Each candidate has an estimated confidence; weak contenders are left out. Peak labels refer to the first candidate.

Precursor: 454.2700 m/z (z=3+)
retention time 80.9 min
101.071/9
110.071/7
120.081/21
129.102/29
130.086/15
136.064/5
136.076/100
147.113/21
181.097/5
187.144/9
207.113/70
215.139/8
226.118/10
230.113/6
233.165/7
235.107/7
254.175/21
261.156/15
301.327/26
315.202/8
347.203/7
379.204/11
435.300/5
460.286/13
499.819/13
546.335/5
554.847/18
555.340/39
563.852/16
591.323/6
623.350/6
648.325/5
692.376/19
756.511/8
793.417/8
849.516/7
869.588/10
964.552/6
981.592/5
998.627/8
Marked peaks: 101.071 -> Imm-Q; 129.102 -> y1-18; 130.086 -> y1-17; 136.076 -> Imm-Y; 147.113 -> y1; 207.113 -> a2; 235.107 -> b2; 261.156 -> y2; 435.300 -> y7^2; 499.819 -> y8^2; 554.847 -> y9-18^2; 555.340 -> y9-17^2; 563.852 -> y9^2; 756.511 -> y6; 869.588 -> y7; 981.592 -> y8-17; 998.627 -> y8
Rank 1: AYQELLRLINK - 0.99
Mods: none
Elemental formula: C62H105N17O17
Monoisotopic mass: 1359.7874 Da
Mass error: +0.5 ppm
Share of listed intensity explained: 63%
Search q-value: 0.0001

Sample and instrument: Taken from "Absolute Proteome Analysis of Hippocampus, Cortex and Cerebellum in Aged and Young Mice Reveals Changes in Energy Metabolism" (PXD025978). The specimen is from Mus musculus. Sample details: strain: C57BL/10J; extract: SDS lysate, MED FASP LysC and trypsin digest. Protease used: trypsin. Fragmentation by HCD; spectra measured on Q Exactive HF.